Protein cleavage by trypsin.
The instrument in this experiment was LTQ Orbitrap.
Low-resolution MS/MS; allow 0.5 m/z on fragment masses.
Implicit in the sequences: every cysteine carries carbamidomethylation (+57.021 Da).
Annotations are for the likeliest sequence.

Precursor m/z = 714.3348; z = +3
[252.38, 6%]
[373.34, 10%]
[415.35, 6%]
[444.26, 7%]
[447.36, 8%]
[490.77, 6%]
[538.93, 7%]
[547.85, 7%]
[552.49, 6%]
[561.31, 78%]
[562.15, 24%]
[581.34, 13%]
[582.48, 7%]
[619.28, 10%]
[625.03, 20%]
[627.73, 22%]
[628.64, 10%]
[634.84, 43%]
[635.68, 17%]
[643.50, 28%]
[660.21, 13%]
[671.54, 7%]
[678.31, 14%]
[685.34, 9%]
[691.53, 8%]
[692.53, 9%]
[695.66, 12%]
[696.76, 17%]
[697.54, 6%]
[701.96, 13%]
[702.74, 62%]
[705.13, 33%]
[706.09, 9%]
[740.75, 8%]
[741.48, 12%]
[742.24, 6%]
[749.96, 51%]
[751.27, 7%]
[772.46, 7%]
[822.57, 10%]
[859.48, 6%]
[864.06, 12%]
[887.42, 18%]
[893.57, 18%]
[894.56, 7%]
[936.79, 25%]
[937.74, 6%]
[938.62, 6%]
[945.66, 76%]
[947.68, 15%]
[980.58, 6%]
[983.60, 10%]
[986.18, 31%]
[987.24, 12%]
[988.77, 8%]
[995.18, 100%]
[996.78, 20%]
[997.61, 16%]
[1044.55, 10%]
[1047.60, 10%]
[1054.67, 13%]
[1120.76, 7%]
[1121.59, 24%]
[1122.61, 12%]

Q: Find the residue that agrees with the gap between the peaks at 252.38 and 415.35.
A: The gap is 162.97, which matches tyrosine (Y), residue mass 163.06.

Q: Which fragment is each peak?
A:
252.38 → y2 +VK(+6.02)
415.35 → y3 +Y
643.50 → y5 +PM
772.46 → y6 +E
887.42 → y7 +D
444.26 → y7 2+
1047.60 → y8 +C
581.34 → y9 2+ +N
625.03 → y10 2+ +S
660.21 → y11 2+ +A
822.57 → b7
893.57 → b8 +A
447.36 → b8 2+
980.58 → b9 +S
490.77 → b9 2+
547.85 → b10 2+ +N
627.73 → b11 2+ +C
685.34 → b12 2+ +D
749.96 → b13 2+ +E
864.06 → b15 2+ +PM
945.66 → b16 2+ +Y
995.18 → b17 2+ +V
691.53 → b6-H2O
538.93 → b10-H2O 2+
986.18 → b17-H2O 2+
894.56 → b8 isotope

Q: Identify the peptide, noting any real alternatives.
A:
1. QAHLCVLASNCDEPMYVK(+6.02): 99%

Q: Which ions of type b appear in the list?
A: b7, b8, b9, b10, b11, b12, b13, b15, b16 and b17.